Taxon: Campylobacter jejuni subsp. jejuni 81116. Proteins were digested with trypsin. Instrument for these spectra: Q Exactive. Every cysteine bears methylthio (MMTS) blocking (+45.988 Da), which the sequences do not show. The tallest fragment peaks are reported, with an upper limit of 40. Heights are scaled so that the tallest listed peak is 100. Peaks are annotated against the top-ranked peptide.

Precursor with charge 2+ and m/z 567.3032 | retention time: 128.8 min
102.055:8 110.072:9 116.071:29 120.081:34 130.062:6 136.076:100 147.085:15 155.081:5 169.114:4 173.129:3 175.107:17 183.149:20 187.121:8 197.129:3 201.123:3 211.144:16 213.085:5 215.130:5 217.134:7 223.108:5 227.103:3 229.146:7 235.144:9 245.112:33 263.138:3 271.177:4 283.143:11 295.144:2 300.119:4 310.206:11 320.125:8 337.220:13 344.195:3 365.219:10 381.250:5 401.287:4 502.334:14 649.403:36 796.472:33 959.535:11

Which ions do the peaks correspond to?
120.081: imm. F, 136.076: imm. Y, 271.177: y2-NH3, 295.144: int FF, 320.125: b3-H2O, 401.287: y3, 502.334: y4, 649.403: y5, 796.472: y6, 959.535: y7

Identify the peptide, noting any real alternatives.
SSYFFTLLR
Estimated confidence: 99%

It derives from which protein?
Gluconate 2-dehydrogenase subunit 3 family protein (APU83_06290, A0A5T0Z6Z1), residues 178 to 186 (not unique: other genes encoding it, 16).

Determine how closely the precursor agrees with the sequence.
Calculation gives m/z 567.3031, hence an error of +0.1 ppm.